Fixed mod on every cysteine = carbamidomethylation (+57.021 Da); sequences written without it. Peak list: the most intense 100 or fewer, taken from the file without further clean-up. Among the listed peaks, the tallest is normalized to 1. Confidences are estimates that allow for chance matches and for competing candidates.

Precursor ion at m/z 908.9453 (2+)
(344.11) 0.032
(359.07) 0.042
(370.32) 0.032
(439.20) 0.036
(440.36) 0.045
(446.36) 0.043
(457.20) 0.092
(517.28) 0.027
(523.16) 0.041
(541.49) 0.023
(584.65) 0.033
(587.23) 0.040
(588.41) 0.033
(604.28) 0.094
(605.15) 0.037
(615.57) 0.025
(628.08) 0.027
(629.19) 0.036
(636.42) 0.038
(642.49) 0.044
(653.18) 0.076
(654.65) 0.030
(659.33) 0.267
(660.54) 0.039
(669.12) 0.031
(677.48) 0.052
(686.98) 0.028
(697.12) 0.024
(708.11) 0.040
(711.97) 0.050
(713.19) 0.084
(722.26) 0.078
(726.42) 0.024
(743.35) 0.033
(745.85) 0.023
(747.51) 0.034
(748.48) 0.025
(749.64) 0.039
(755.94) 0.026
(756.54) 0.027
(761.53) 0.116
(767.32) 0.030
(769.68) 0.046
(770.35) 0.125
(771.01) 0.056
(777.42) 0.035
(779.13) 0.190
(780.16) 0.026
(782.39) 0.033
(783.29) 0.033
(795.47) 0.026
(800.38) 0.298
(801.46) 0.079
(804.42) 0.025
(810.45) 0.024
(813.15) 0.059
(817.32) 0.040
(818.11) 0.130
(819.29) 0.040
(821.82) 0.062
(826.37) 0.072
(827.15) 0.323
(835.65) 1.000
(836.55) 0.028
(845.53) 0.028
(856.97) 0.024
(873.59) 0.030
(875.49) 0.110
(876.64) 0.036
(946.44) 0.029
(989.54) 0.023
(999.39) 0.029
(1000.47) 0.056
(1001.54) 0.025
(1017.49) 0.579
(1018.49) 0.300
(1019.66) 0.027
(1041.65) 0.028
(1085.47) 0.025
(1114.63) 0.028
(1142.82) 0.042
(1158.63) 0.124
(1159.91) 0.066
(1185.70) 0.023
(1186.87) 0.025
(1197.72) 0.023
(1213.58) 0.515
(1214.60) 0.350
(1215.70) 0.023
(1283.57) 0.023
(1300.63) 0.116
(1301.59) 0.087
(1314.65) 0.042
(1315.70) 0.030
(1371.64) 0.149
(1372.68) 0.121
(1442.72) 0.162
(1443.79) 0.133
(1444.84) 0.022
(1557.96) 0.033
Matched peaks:
y(4) 446.36
y(5) +A 517.28
y(6) +S 604.28
y(8) +PV 800.38
y(11) +PFN 1158.63
y(12) +R 1314.65
b(6) 659.33
b(9) +PFN 1017.49
b(10) +P 1114.63
b(11) +V 1213.58
b(12) +S 1300.63
b(13) +A 1371.64
b(14) +A 1442.72
b(16)²⁺ +NL 835.65
y(6)-NH3 587.23
y(8)-H2O 782.39
b(9)-H2O 999.39
b(9)-NH3 1000.47
b(12)-NH3 1283.57
a(8) 875.49
y(6) M+1 605.15
y(8) M+1 801.46
b(9)-NH3 M+1 1001.54
b(9) M+1 1018.49
b(11) M+1 1214.60
b(12) M+1 1301.59
y(12) M+1 1315.70
b(13) M+1 1372.68
Best match: ATSNERPFNPVSAANLE
Reliability: confident, 99%
Could also be: -
Theoretical neutral mass: 1815.8751 Da; Bonds covered: 9 of 16; Source protein: Enhancer of mRNA-decapping protein 4-like protein pdc1 (pdc1, O13892); Location: 117-133; Protein's organism: Schizosaccharomyces pombe; Neutral mass: 1815.876 Da

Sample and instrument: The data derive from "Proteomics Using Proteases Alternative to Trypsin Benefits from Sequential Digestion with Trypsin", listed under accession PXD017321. The sample analysed here came from Schizosaccharomyces pombe OY26. Measured on LTQ Orbitrap Elite (CID). Fragment tolerance: 0.5 m/z.